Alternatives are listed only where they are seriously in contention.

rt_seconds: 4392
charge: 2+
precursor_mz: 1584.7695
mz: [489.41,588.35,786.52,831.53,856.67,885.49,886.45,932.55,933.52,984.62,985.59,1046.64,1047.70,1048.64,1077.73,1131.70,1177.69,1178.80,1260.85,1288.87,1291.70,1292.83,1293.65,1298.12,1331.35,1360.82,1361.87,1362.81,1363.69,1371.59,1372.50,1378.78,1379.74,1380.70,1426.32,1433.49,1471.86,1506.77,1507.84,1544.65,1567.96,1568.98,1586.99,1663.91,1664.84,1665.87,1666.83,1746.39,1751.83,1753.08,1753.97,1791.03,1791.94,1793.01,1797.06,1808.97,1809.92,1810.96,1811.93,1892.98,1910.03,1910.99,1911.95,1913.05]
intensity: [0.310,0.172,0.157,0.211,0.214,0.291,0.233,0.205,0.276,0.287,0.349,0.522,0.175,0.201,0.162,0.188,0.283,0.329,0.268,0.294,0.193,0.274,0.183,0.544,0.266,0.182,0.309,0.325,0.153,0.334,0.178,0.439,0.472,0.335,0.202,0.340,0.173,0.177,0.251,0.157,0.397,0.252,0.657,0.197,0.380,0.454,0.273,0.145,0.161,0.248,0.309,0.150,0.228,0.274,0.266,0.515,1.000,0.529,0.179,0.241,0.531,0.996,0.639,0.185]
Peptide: LDAEFPLVVFQTGSGTQSNMNTNEVISNR
Est. probability: 99%
Not ruled out: none in contention
Modifications: none; Chemical formula: C135H214N38O48S; Share of listed intensity explained: 37%; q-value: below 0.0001; Protein match: Fumarate hydratase class II (fumC, U1FE75); Species: Cutibacterium granulosum
What each peak is: y4 (489.41), y5 (588.35), b7 (786.52), y7 (831.53), b8 (885.49), y8 (932.55), b9 (984.62), y9 (1046.64), y9 M+1 (1047.70), b10 (1131.70), y10 (1177.69), y11 (1291.70), b12 (1360.82), y12 (1378.78), y12 M+1 (1379.74), y26-H2O(2+) (1426.32), y13 (1506.77), y15 (1664.84), y15 M+1 (1665.87), y16 (1751.83), b17 (1791.03), y17-NH3 (1791.94), y17-NH3 M+1 (1793.01), y17 (1808.97), y18-NH3 (1892.98), y18 (1910.03)

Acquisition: Sampled organism(s): Cutibacterium granulosum DSM 20700. The digest was prepared with trypsin. Fragmentation: CID; instrument: Orbitrap Fusion Lumos. The fragment scans are low resolution (about ±0.5 m/z).